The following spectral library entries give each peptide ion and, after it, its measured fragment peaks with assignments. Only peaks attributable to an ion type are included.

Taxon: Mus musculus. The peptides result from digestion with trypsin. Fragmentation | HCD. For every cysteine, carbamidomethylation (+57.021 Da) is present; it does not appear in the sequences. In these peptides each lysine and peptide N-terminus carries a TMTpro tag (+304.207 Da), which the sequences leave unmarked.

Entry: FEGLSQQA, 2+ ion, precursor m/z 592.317
198.0873 59 internal-SQ-H2O
200.1029 409 y2-H2O
201.0869 336 y2-NH3
216.0979 262 internal-SQ
218.1136 185 y2
257.1244 51 internal-QQ
305.2148 31 tag ion
328.1616 80 y3-H2O
329.1458 63 y3-NH3
344.1563 48 internal-SQQ
416.1772 44 y4-NH3
424.2882 40 a1
433.2051 14 y4
452.2834 164 b1
553.3301 20 a2
581.3262 226 b2
610.3527 15 a3
620.3367 34 b3-H2O
638.3474 979 b3
723.4365 310 a4
733.4198 21 b4-H2O
751.4313 999 b4
810.4691 68 a5
820.4525 289 b5-H2O
838.4634 511 b5
938.5268 81 a6
948.5111 164 b6-H2O
966.5217 293 b6
Certainty: 99%

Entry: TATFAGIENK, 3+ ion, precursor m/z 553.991
120.0808 439 immonium F
143.1180 189 internal-GI-CO
171.1129 46 internal-GI
191.1180 17 internal-FA-CO
215.1392 47 internal-IE-CO
219.1131 20 internal-FA
226.0822 53 internal-EN-H2O
243.1340 60 internal-IE
244.0927 20 internal-EN
276.1344 25 internal-FAG
283.1855 15 y2²⁺
305.2145 146 tag ion
406.2626 70 b1
451.3207 519 y1
477.2997 81 b2
548.3380 63 y2-NH3
550.3514 18 a3
560.3369 157 b3-H2O
565.3635 479 y2
578.3477 288 b3
676.3953 109 y3-H2O
677.3781 110 y3-NH3
694.4061 469 y3
697.4217 65 a4
707.4058 48 b4-H2O
725.4163 358 b4
768.4602 20 a5
796.4527 222 b5
807.4927 27 y4
825.4794 17 a6
835.4644 22 b6-H2O
847.4861 16 y5-NH3
853.4749 999 b6
864.5116 60 y5
938.5646 26 a7
966.5585 57 b7
Certainty: 99%

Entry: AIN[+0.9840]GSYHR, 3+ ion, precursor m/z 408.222
136.0757 165 immonium Y
145.0607 49 internal-GS
156.5925 45 y2²⁺
158.0925 24 y1-NH3
173.0556 28 internal-N[+0.9840]G
175.1189 247 y1
229.1184 32 internal-IN[+0.9840]
238.1243 50 y3²⁺
281.6402 58 y4²⁺
294.1673 23 y2-H2O
295.1513 40 y2-NH3
301.1294 26 internal-YH
301.1457 21 y5-H2O²⁺
305.2143 120 tag ion
310.1509 63 y5²⁺
312.1778 191 y2
348.2564 196 a1
358.6594 37 y6-H2O²⁺
367.6644 54 y6²⁺
376.2511 999 b1
458.2144 12 y3-NH3
461.3408 36 a2
475.2414 141 y3
489.3358 174 b2
562.2729 136 y4
601.2841 21 y5-H2O
602.2677 28 y5-NH3
604.3624 51 b3
619.2943 286 y5
633.3871 11 a4
661.3840 60 b4
716.3106 70 y6-H2O
717.2941 56 y6-NH3
720.4204 12 a5
730.4052 21 b5-H2O
734.3211 414 y6
748.4150 29 b5
829.3967 15 y7-H2O
847.4052 22 y7
Certainty: 99%

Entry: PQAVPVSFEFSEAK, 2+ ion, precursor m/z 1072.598
305.2138 132 tag ion
374.2744 16 a1
451.3206 192 y1
502.3320 58 a2
522.3577 124 y2
530.3265 216 b2
560.2715 34 internal-PVSFE
573.3679 113 a3
601.3636 676 b3
633.3898 16 y3-H2O
651.4008 74 y3
672.4358 162 a4
700.4318 999 b4
738.4318 103 y4
885.5035 85 y5
896.5547 74 b6
1014.5421 65 y6
1161.6082 36 y7
1248.6469 93 y8
1249.6453 119 y8 13C
1259.7018 20 b9
1426.7623 41 y10-H2O
1427.7588 59 y10-H2O 13C
1444.7683 362 y10
1543.8339 32 y11
Certainty: 99%